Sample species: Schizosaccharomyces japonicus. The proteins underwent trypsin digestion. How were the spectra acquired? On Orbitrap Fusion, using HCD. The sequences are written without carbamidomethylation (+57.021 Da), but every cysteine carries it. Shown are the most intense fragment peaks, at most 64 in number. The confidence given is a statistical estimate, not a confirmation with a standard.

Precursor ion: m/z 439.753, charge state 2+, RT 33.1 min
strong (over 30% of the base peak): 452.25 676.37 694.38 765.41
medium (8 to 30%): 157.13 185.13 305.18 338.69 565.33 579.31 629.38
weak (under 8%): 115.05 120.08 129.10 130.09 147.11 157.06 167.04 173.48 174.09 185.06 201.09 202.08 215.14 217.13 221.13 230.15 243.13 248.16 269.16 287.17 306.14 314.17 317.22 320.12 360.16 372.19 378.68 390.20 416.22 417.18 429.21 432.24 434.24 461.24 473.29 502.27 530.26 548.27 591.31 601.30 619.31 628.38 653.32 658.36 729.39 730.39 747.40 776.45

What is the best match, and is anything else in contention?
IAEIFGTK
P(correct): 99%

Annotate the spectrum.
120.08  F immonium
129.10  y1-H2O
130.09  y1-NH3
147.11  y1
157.13  a2
185.13  b2
201.09  int AE
215.14  int EI-CO
230.15  y2-H2O
243.13  int EI
248.16  y2
287.17  y3-H2O
305.18  y3
306.14  int FGT
314.17  b3
338.69  y6-H2O^2
372.19  int EIF-H2O
390.20  int EIF
434.24  y4-H2O
452.25  y4
461.24  int AEIF
565.33  y5
676.37  y6-H2O
694.38  y6
747.40  y7-H2O
765.41  y7

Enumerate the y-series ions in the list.
y1, y2, y3, y4, y5, y6 and y7.

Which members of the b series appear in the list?
b2 and b3.

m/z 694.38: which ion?
Ion y6 is the peak at m/z 694.38: the last 6 residues (EIFGTK), charge 1+.